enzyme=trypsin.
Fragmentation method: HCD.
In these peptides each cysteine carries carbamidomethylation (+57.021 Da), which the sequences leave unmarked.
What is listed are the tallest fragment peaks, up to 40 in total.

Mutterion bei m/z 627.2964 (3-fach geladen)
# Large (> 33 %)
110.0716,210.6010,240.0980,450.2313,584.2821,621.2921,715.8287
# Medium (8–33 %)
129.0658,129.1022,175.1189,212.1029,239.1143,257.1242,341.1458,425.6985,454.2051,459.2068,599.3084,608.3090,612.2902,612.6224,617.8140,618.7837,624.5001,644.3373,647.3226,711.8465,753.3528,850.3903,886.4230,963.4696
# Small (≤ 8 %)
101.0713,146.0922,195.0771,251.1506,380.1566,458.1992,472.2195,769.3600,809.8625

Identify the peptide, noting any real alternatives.
  EGRDESSRIPTSDTSSR	99%

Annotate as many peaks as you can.
621.2921 (p-H2O+++); 715.8287 (b13++); 584.2821 (y16+++); 450.2313 (y4); 175.1189 (y1); 850.3903 (y8); 459.2068 (b8++); 711.8465 (y13++); 425.6985 (y8++); 963.4696 (y9); 647.3226 (y12++); 809.8625 (b15++); 458.1992 (b4); 769.3600 (y14++)